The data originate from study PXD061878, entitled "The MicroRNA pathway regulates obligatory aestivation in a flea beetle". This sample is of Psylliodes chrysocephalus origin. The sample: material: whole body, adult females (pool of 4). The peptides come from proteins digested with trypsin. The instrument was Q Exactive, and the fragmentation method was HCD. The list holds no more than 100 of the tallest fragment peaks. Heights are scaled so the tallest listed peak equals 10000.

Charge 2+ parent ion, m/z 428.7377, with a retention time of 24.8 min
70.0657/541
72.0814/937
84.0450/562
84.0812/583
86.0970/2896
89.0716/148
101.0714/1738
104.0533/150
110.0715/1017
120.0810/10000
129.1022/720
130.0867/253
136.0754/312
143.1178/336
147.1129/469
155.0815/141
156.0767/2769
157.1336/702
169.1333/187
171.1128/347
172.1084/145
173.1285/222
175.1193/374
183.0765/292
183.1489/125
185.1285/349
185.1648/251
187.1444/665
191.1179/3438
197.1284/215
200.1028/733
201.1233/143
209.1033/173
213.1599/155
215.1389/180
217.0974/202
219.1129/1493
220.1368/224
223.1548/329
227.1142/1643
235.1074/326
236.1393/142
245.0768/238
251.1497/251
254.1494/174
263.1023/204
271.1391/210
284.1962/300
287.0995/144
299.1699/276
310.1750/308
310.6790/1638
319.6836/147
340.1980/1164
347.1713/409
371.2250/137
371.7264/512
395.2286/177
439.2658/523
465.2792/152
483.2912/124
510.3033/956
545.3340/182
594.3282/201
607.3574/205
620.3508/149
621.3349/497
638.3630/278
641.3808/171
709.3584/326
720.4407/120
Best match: FAQAVLAH - 0.99
Modified residues: none
Formula: C40H61N11O10
Bond coverage: 6 of 7
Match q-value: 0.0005
Protein: Luciferin 4-monooxygenase (PSYICH_LOCUS7509, A0A9P0CUF8)
Protein positions: 119-126
Observed mass: 855.461 Da
Residues whose order the peaks leave open: F1-A2
Marked peaks: imm V 72.0814 | imm Q-NH3 84.0450 | imm L/I 86.0970 | imm Q 101.0714 | imm H 110.0715 | imm F 120.0810 | internal AV-CO 143.1178 | y1 156.0767 | internal LA-CO 157.1336 | internal AV 171.1128 | internal AQ-CO 172.1084 | internal LA 185.1285 | internal VL-CO 185.1648 | a2 191.1179 | internal AQ 200.1028 | y2-H2O 209.1033 | internal VL 213.1599 | b2 219.1129 | y4(2+) 220.1368 | y2 227.1142 | internal AQA 271.1391 | internal AVL 284.1962 | internal QAV 299.1699 | y6(2+) 319.6836 | y3 340.1980 | b3 347.1713 | y4 439.2658 | y5 510.3033 | y6-NH3 621.3349 | y6 638.3630